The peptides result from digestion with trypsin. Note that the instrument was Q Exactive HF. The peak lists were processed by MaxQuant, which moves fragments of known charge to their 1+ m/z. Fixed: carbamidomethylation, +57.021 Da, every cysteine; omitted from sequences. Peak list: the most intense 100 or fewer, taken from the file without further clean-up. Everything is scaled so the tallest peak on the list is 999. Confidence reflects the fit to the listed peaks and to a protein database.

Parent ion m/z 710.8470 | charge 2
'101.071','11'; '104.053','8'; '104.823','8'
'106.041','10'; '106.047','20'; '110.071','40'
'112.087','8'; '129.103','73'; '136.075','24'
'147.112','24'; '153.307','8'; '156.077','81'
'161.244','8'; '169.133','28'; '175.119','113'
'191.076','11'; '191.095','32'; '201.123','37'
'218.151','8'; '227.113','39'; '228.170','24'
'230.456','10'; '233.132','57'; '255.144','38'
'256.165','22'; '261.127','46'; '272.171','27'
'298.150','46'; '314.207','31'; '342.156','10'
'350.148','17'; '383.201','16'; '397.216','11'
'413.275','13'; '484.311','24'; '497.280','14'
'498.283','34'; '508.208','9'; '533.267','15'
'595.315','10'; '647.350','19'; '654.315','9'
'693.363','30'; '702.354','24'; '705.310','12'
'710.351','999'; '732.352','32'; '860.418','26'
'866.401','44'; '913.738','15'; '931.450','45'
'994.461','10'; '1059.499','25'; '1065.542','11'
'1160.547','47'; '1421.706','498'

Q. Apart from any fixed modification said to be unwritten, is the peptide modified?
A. Yes. To be listed: oxidation on M1.

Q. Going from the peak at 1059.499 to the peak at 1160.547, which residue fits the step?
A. The interval measures 101.048 and matches threonine (T), residue mass 101.048.

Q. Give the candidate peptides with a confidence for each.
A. M[Oxidation]ITQAQAQATADR, secure

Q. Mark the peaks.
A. 175.119 y1, 533.267 y5, 732.352 y7, 860.418 y8, 931.450 y9, 1059.499 y10, 1160.547 y11, 261.127 b2, 233.132 a2, 101.071 imm(Q), 104.053 imm(M), 112.087 imm(R-NH3)

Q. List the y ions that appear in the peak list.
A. y1, y5, y7, y8, y9, y10 and y11.

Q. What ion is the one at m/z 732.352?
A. Peak m/z 732.352 -> y7: the last 7 residues (AQATADR), charge 1+.